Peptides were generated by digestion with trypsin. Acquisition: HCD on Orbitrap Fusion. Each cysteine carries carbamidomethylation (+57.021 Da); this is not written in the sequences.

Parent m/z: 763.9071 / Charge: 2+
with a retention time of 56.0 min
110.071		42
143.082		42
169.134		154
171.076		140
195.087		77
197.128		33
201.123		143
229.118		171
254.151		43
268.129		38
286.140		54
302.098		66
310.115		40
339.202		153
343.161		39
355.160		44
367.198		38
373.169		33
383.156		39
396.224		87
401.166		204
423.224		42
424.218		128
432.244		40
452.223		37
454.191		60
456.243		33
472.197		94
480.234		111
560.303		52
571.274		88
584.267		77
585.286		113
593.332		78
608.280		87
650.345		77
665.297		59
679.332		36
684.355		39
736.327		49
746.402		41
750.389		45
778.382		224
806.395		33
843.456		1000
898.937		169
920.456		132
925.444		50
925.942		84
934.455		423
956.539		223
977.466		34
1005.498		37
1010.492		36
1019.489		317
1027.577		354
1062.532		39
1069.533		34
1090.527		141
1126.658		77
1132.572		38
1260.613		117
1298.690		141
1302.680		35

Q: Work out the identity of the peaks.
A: 432.244 = y4, 560.303 = y5, 746.402 = y7, 843.456 = y8, 956.539 = y9, 1027.577 = y10, 1298.690 = y13, 229.118 = b2, 286.140 = b3, 401.166 = b4, 571.274 = b6, 684.355 = b7, 268.129 = b3-H2O, 383.156 = b4-H2O, 201.123 = a2, 373.169 = a4, 302.098 = internal EGD, 343.161 = internal GDVA, 584.267 = internal PSVQGD

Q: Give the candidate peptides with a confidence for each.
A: VEGDVALPSVQGDLK (99%)

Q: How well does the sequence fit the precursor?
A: That is an error of +0.6 ppm, since the calculated m/z is 763.9067.